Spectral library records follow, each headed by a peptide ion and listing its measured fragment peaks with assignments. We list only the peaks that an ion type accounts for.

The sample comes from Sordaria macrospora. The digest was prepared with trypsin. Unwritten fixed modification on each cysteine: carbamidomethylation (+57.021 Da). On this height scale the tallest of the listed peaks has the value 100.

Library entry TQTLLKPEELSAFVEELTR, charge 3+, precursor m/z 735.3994
159.077 : 2 [int(SA)]
175.118 : 13 [y1+]
187.143 : 7 [int(TL-CO)]
191.118 : 6 [int(AF-CO)]
199.107 : 3 [int(PE-CO)]
202.118 : 4 [a2+]
212.102 : 4 [b2-H2O+]
213.086 : 3 [b2-NH3+]
215.139 : 17 [int(TL)]
219.114 : 4 [int(AF)]
219.148 : 11 [int(FV-CO)]
227.102 : 9 [int(PE)]
230.113 : 47 [b2+]
242.185 : 14 [int(LK)]
247.143 : 6 [int(FV)]
276.167 : 13 [y2+]
306.142 : 3 [int(SAF)]
313.150 : 7 [b3-H2O+]
328.223 : 5 [int(TLL)]
331.160 : 11 [b3+]
356.144 : 18 [int(PEE)]
372.224 : 2 [y3-NH3+]
389.250 : 14 [y3+]
426.234 : 8 [b4-H2O+]
444.247 : 7 [b4+]
469.227 : 11 [int(PEEL)]
484.240 : 8 [int(KPEE)]
518.293 : 31 [y4+]
539.318 : 11 [b5-H2O+]
557.326 : 9 [b5+]
629.323 : 4 [y5-H2O+]
647.335 : 100 [y5+]
746.403 : 98 [y6+]
893.473 : 95 [y7+]
964.510 : 50 [y8+]
1051.538 : 63 [y9+]
1153.652 : 3 [b10+]
1293.672 : 4 [y11+]
1294.691 : 5 [b12-NH3+]
1519.762 : 54 [y13+]
How sure: very high

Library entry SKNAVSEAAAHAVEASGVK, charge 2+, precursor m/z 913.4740
129.102 : 12 [y1-H2O+]
147.113 : 4 [y1+]
186.087 : 4 [int(NA)]
216.134 : 11 [b2+]
285.155 : 13 [int(NAV)]
303.201 : 5 [y3+]
312.167 : 2 [b3-H2O+]
313.151 : 2 [b3-NH3+]
330.176 : 6 [b3+]
384.185 : 3 [b4-NH3+]
390.235 : 8 [y4+]
401.213 : 12 [b4+]
461.271 : 11 [y5+]
472.290 : 7 [a5+]
482.270 : 2 [b5-H2O+]
483.260 : 6 [b5-NH3+]
500.281 : 19 [b5+]
587.314 : 3 [b6+]
590.314 : 11 [y6+]
689.381 : 10 [y7+]
716.354 : 5 [b7+]
748.889 : 2 [y16++]
760.420 : 19 [y8+]
769.374 : 2 [b8-H2O+]
787.393 : 5 [b8+]
790.891 : 2 [b17++]
805.907 : 8 [y17++]
840.417 : 4 [b18++]
858.432 : 7 [b9+]
897.477 : 28 [y9+]
904.468 : 5 [prec-H2O++]
904.953 : 3 [prec-NH3++]
929.464 : 9 [b10+]
968.516 : 25 [y10+]
1038.528 : 2 [a11+]
1039.551 : 23 [y11+]
1066.523 : 9 [b11+]
1110.593 : 34 [y12+]
1137.565 : 7 [b12+]
1221.619 : 3 [y13-H2O+]
1236.624 : 8 [b13+]
1239.631 : 22 [y13+]
1308.644 : 5 [y14-H2O+]
1326.672 : 100 [y14+]
1365.670 : 8 [b14+]
1425.727 : 25 [y15+]
1436.711 : 5 [b15+]
1496.770 : 10 [y16+]
1523.745 : 2 [b16+]
1610.815 : 7 [y17+]
How sure: very high